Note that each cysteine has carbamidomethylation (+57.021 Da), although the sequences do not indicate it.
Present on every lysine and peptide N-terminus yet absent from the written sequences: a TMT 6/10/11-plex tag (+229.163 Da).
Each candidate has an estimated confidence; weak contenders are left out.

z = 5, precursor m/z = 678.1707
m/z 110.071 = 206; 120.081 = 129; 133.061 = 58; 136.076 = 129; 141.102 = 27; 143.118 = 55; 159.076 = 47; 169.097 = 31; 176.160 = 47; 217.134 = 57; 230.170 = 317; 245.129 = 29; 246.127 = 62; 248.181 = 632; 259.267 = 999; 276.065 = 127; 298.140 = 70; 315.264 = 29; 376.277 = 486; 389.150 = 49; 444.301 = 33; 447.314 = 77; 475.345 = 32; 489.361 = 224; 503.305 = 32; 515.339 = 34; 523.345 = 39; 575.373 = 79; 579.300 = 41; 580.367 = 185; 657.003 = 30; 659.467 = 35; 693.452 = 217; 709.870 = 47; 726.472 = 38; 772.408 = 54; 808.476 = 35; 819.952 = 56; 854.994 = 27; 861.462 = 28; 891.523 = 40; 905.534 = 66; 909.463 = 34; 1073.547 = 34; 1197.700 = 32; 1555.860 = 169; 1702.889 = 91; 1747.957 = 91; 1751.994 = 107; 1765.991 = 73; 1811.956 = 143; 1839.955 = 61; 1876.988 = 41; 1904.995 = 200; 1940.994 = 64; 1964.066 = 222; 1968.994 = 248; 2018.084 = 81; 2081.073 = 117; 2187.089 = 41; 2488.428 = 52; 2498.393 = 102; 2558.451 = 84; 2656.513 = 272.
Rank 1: TGIDCLAPALGSVHGPYKGEPN(deam)LGFK
Confidence: very likely
Molecular formula: C145[13C]12H247N34[15N]3O43S; Precursor mass error: -4.2 ppm; Explained intensity: 28%; Protein match: Probable fructose-bisphosphate aldolase (fbaA, P13243); Protein's organism: Bacillus subtilis; Precursor neutral mass: 3385.817 Da
Peak annotations:
110.071  Imm-H
120.081  Imm-F
136.076  Imm-Y
230.170  tag ion
376.277  y1
389.150  internal-IDC
523.345  y2
580.367  y3
693.452  y4
808.476  y5
854.994  y11++
905.534  y6
1765.991  y12
2498.393  y20

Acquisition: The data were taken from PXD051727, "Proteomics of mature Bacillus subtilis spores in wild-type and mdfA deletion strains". The sample derives from Bacillus subtilis PY79. Spores lysed in 8 M urea, reduced with TCEP, alkylated with chloroacetamide, digested with LysC and trypsin, C18 desalted, TMT10plex labelled, high-pH reversed-phase fractionated into 8 fractions; nano-UPLC C18 with Orbitrap Fusion Lumos HCD data-dependent acquisition. Experimental condition: strain: PY79; material: mature spores; extract: high pH reversed-phase peptide fraction; fraction: 6. The protein sample was treated with trypsin for digestion.